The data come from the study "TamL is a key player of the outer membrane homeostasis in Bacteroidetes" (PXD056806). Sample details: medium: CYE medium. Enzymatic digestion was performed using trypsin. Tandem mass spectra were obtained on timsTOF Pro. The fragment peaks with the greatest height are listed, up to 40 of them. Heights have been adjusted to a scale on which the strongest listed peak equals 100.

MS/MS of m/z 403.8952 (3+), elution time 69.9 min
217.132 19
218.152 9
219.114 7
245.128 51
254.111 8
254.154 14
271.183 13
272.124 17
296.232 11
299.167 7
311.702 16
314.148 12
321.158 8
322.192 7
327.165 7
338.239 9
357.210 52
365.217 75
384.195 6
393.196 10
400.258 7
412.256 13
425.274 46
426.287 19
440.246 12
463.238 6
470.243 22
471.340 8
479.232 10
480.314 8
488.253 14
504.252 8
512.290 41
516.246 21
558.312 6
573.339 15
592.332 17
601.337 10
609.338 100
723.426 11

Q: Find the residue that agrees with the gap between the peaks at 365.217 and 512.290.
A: Taking the difference yields 147.073, in agreement with phenylalanine (F), residue mass 147.068.

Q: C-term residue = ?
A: It is lysine (K).

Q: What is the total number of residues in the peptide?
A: The peptide has 10 residues.

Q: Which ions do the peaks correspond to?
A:
  218.15 y2+ +AK
  365.22 y3+ +F
  512.29 y4+ +F
  609.34 y5+ +P
  357.21 b3+ +LKD
  488.25 b4+ +M
  601.34 b5+ +L
  470.24 b4-H2O+
  573.34 a5+
  217.13 PF-CO internal
  219.11 FA internal
  245.13 PF internal

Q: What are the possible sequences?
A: LKDMLPFFAK, very high

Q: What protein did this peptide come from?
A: beta-N-acetylhexosaminidase (SAMN05444388_102381, A0A1M5J4G6), residues 674 to 683.